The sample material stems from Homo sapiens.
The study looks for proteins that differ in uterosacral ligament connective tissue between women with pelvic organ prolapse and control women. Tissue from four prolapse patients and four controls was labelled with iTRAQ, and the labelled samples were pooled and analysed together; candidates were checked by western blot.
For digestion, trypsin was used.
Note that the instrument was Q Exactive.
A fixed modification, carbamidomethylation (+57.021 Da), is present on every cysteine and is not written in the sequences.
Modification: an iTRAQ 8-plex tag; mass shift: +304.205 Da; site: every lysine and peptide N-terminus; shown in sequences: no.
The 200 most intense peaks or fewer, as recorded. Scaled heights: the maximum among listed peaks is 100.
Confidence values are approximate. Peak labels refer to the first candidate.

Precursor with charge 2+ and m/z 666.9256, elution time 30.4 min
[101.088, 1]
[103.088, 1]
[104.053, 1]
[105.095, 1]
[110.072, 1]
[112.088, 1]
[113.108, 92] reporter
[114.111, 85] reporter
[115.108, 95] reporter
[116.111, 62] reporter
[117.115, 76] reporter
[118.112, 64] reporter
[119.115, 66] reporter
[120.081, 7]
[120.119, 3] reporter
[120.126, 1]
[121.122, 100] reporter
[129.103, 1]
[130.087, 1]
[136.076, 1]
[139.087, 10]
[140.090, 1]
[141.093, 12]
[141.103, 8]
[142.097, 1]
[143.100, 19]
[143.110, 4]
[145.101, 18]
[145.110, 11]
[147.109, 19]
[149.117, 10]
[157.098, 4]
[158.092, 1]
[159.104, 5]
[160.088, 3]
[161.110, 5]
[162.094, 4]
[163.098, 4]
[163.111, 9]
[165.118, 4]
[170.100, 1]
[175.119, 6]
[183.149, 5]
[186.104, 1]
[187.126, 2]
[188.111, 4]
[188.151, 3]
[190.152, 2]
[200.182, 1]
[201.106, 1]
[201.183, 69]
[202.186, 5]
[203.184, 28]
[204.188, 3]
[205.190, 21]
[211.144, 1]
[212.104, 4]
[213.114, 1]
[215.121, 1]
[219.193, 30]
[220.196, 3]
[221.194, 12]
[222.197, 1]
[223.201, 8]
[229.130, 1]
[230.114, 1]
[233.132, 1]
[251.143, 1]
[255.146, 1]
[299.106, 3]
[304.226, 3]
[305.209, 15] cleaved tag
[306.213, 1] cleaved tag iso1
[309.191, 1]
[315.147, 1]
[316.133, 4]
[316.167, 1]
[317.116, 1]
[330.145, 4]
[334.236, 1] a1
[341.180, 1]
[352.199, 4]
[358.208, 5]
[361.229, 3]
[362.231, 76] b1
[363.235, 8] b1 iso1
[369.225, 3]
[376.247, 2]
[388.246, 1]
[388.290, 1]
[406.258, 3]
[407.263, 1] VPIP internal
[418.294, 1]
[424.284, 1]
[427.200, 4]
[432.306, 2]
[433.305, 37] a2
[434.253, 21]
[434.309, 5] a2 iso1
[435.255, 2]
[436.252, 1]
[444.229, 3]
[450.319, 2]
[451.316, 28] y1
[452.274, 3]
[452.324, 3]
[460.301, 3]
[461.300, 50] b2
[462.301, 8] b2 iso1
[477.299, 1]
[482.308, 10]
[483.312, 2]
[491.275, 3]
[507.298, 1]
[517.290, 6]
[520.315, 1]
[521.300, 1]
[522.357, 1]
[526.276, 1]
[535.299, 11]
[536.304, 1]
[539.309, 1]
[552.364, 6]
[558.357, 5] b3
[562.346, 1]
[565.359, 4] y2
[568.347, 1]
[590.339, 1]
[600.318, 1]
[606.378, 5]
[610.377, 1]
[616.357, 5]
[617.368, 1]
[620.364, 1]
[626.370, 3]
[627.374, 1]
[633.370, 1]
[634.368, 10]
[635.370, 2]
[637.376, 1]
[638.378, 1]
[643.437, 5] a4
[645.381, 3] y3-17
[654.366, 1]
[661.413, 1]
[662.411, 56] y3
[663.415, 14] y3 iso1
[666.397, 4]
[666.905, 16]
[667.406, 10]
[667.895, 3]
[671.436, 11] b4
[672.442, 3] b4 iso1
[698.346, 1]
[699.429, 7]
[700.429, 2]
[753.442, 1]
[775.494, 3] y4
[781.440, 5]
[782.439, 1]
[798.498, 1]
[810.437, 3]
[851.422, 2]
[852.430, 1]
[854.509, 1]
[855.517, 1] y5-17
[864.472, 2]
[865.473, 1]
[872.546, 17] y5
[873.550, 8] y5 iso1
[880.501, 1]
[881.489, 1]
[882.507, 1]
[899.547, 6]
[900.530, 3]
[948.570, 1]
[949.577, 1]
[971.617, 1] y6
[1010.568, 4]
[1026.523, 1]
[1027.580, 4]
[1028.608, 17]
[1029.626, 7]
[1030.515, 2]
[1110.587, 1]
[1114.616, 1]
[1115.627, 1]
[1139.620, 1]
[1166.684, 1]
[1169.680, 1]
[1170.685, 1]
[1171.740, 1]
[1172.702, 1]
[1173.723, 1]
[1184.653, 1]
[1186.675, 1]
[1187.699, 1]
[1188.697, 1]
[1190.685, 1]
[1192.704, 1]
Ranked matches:
#1 GVPIPNK (prob. 98%)
PTMs: only the fixed ones | Observed mass: 1331.837 Da | Order not shown by the fragments: none